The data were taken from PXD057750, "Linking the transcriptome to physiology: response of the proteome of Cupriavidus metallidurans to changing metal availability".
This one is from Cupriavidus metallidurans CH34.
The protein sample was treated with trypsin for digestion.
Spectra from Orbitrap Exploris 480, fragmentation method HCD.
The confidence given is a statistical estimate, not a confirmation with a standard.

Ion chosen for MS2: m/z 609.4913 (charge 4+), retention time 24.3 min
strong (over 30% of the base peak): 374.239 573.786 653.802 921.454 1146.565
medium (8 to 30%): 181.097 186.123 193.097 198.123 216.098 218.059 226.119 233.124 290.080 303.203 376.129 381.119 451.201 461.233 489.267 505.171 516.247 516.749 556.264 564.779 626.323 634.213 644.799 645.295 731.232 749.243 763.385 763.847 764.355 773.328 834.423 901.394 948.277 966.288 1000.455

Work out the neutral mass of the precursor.
2433.936 Da = 4 × (m/z − 1.00728).

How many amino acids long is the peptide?
22 residues.

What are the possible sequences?
1. TGGC[+57.0215]EEDC[+57.0215]GYC[+57.0215]PQSAHHDAGVK (99%)

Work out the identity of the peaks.
198.123 is internal-PQ-28; 216.098 is b3; 218.059 is internal-GC[+57.0215]; 226.119 is internal-PQ; 290.080 is internal-C[+57.0215]E; 303.203 is y3; 374.239 is y4; 376.129 is b4; 461.233 is y9(2+); 489.267 is y5; 505.171 is b5; 516.749 is y10-17(2+); 564.779 is y11-18(2+); 573.786 is y11(2+); 626.323 is y6; 634.213 is b6; 644.799 is y12-18(2+); 645.295 is y12-17(2+); 653.802 is y12(2+); 731.232 is b7-18; 749.243 is b7; 763.385 is y7; 763.847 is y14(2+); 764.355 is y14(2+) isotope; 834.423 is y8; 921.454 is y9; 948.277 is b9-18; 966.288 is b9; 1146.565 is y11

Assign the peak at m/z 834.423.
Assignment for m/z 834.423: y8, i.e. the last 8 residues (AHHDAGVK), charge 1+.